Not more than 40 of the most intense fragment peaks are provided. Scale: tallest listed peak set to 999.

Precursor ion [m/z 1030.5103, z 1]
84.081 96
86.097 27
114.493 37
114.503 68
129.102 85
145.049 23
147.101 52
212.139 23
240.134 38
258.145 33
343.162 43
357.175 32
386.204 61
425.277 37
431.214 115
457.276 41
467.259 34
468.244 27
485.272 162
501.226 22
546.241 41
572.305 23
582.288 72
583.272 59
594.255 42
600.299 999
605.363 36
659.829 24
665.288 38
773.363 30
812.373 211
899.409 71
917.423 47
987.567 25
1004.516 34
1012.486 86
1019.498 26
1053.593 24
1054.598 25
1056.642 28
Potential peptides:
1) KEQVDPDSL (prob. 0.99)
Mods: none
Chemical formula: C43H71N11O18
Cleavages seen: 6 of 8
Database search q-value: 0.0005
Order taken from the database: K1-E2, P6-D7
Labelled peaks: 84.08 (Imm-K-NH3) | 86.10 (Imm-L/I) | 258.15 (b2) | 343.16 (internal QVD) | 357.18 (internal EQV) | 386.20 (b3) | 431.21 (y4) | 457.28 (a4) | 467.26 (b4-H2O) | 468.24 (b4-NH3) | 485.27 (b4) | 546.24 (y5) | 572.31 (a5) | 582.29 (b5-H2O) | 583.27 (b5-NH3) | 600.30 (b5) | 773.36 (y7) | 812.37 (b7) | 899.41 (b8) | 1012.49 (prec-H2O)

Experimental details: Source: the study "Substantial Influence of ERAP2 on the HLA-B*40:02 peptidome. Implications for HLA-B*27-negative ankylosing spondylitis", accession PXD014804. Sample: Homo sapiens. Sample details: strain: HMy2.C1R transfected with HLA-B*40:02; material: B lymphoblastoid cells; extract: HLA class I-bound peptides (W6/32 immunoaffinity, acid elution). Undigested sample; no protease applied. Tandem mass spectra were obtained on Q Exactive by means of HCD fragmentation.